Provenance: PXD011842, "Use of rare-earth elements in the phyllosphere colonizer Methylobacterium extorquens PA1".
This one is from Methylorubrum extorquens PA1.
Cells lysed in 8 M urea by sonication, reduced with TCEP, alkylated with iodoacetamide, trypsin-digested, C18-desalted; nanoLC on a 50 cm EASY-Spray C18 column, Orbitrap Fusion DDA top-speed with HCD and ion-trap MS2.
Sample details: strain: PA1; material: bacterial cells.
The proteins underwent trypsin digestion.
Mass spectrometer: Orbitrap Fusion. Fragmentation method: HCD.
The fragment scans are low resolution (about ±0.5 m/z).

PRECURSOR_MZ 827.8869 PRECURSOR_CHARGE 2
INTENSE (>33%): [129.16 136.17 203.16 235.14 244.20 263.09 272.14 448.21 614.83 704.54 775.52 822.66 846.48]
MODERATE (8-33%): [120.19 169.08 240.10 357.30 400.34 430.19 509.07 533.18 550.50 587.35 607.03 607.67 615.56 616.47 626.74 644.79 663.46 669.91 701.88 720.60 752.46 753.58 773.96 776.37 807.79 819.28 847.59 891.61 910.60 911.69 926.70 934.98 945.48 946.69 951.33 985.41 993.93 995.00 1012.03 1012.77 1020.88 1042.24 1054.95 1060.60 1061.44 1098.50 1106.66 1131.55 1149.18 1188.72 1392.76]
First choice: YVFGGADVAAGNC[Carbamidomethyl]TPR 0.99
Mods: carbamidomethylation on C13
Monoisotopic mass: 1653.7569 Da
Matched intensity: 34%
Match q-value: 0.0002
Residues the ladder does not order: Y1-V2, F3-G4, G11-N12, C13-T14, P15-R16
Fragment annotation:
272.14	y2
533.18	y4
704.54	y6
775.52	y7
846.48	y8
945.48	y9
1060.60	y10
1131.55	y11
1188.72	y12
1392.76	y14
263.09	b2
951.33	b10
235.14	a2
120.19	immonium F
776.37	y7 iso1
847.59	y8 iso1